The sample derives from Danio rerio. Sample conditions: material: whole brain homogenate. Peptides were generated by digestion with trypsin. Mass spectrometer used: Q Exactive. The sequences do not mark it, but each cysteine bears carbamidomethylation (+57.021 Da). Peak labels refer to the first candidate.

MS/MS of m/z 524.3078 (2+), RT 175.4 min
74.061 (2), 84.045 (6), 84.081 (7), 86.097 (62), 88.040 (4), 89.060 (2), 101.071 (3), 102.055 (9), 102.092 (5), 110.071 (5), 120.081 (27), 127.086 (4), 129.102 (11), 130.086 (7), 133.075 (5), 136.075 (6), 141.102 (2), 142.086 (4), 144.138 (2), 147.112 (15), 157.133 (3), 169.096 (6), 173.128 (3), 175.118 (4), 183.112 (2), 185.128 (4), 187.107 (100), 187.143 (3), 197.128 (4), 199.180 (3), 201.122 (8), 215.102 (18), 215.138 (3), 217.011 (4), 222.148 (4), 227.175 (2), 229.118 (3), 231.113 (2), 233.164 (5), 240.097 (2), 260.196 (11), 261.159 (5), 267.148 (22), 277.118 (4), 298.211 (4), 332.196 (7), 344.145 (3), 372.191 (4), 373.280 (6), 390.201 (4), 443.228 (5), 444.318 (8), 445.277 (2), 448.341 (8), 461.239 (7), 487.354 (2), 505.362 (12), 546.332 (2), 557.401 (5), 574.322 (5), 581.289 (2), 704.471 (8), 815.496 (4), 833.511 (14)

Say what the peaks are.
147.112: y1, 260.196: y2, 373.280: y3, 444.318: y4, 557.401: y5, 704.471: y6, 833.511: y7, 215.102: b2, 344.145: b3, 129.102: y1-H2O, 130.086: y1-NH3, 815.496: y7-H2O, 88.040: a1, 187.107: a2, 157.133: int LA-CO, 185.128: int LA, 199.180: int LL-CO, 201.122: int VE-CO, 227.175: int LL, 229.118: int VE, 233.164: int FL-CO, 261.159: int FL, 277.118: int EF, 298.211: int LAL, 332.196: int FLA, 372.191: int EFL-H2O, 390.201: int EFL, 445.277: int FLAL, 461.239: int EFLA, 84.045: immonium E-H2O, 84.081: immonium K-NH3, 86.097: immonium L/I, 102.055: immonium E, 120.081: immonium F

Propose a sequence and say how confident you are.
DVEFLALLK - 99%